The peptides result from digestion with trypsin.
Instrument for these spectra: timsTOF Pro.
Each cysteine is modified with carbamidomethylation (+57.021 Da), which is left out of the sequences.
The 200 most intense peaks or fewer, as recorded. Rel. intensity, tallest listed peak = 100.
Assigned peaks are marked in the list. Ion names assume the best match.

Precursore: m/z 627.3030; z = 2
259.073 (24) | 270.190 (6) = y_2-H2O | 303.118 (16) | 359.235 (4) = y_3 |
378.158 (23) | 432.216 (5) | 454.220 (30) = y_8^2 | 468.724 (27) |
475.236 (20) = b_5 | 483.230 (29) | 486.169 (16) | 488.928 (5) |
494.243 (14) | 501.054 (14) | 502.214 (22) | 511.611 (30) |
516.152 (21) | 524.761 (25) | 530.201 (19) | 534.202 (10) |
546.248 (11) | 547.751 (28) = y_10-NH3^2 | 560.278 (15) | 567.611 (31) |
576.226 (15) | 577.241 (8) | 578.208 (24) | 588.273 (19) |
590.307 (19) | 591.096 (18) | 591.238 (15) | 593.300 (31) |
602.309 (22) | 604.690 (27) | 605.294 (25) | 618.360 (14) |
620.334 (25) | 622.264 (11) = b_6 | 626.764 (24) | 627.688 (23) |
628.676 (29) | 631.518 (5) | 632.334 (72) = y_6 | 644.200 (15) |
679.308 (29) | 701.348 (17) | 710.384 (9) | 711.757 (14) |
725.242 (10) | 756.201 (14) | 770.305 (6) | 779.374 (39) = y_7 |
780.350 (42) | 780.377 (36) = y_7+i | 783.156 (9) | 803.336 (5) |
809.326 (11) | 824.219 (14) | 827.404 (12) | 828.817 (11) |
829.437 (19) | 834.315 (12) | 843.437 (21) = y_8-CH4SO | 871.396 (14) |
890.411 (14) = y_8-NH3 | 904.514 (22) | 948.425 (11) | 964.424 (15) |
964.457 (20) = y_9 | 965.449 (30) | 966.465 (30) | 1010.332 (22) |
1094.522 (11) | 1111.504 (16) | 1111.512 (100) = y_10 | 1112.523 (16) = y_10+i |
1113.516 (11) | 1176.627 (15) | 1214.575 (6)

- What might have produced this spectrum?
    AAFGQM(+15.99)SDAALR, 99%

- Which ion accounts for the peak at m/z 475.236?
  You are looking at b_5 at m/z 475.236, which corresponds to the first 5 residues (AAFGQ), charge 1+.

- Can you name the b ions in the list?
  b5 and b6.

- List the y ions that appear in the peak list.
  y3, y6, y7, y8, y9 and y10.